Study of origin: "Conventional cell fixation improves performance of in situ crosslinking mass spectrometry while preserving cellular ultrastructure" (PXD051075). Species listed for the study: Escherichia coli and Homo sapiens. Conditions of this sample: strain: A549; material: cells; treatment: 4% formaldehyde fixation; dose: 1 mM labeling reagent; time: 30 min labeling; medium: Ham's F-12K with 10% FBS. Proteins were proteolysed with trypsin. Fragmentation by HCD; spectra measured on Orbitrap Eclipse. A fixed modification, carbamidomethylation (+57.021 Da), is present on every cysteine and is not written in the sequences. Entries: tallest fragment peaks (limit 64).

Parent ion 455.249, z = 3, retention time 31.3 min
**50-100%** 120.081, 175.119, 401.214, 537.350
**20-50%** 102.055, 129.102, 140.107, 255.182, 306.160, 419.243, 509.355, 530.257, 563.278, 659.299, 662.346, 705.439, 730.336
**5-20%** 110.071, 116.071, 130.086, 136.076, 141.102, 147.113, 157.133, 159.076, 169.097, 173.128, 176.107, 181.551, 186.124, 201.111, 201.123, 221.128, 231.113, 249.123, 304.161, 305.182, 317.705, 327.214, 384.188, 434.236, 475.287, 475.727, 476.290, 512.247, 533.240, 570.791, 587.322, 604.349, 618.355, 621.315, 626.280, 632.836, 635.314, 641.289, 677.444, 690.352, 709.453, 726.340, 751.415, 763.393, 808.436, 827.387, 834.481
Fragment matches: y1 +R 175.119; y2 +E 304.161; y3 +P 401.214; y3^2+ 201.111; y4 +E 530.257; y5 +E 659.299; y6 +A 730.336; y7 +P 827.387; y11^2+ 632.836; b3 +VAR 327.214; b5 +PL 537.350; b6^2+ +P 317.705; b7 +A 705.439; b8 +E 834.481; y3-NH3 384.188; y4-H2O 512.247; y5-H2O 641.289; a5 509.355; a7 677.444; imm. E 102.055
Putative IDs:
1. VARPLPAEEPER - 99%
Theoretical neutral mass: 1362.7256 Da
Explained intensity: 44%
Bonds covered: 9 of 11
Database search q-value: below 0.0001
Source protein: DNA (cytosine-5)-methyltransferase 1 (DNMT1, P26358)
Residues: 213-224
Species: Homo sapiens